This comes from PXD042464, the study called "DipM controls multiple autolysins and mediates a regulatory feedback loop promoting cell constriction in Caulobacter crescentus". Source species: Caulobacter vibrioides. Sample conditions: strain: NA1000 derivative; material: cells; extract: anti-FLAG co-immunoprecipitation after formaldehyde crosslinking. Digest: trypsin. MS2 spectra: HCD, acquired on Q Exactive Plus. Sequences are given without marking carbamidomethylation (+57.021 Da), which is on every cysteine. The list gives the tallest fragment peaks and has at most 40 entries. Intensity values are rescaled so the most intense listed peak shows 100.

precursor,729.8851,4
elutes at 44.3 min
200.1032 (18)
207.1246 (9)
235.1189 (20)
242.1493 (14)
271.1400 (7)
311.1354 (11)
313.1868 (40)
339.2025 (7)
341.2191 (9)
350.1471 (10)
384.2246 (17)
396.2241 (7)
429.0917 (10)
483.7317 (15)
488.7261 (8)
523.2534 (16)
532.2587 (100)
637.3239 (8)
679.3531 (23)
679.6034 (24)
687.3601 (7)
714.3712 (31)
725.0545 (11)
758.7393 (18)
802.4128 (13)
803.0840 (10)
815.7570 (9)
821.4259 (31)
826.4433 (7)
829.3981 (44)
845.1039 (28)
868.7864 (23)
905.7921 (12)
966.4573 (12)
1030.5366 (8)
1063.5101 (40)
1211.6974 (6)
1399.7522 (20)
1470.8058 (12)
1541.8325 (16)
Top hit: ALQAAGMTITTIRDVTPIPHN[Deamidated]GCRPPK, 0.98
PTMs: deamidation on N21
Calculated monoisotopic mass: 2915.5110 Da
Intensity explained: 73%
Protein: Small ribosomal subunit protein uS11 (rpsK, B8H4F7)
Residues: 99-125
Ions assigned: [(532.26, "y9++"), (829.40, "y7"), (313.19, "b3"), (1063.51, "y9"), (714.37, "y6"), (821.43, "y22+++"), (845.10, "y23+++"), (868.79, "y24+++"), (235.12, "int. PH"), (758.74, "y20+++"), (200.10, "int. QA"), (384.22, "b4"), (483.73, "y8++"), (242.15, "int. LQ"), (802.41, "y21+++"), (966.46, "y8"), (725.05, "y19+++"), (350.15, "int. PHN[Deamidated]"), (207.12, "int. PH-CO"), (341.22, "y3"), (1030.54, "y18++"), (637.32, "y11++"), (271.14, "int. QAA"), (687.36, "y18+++")]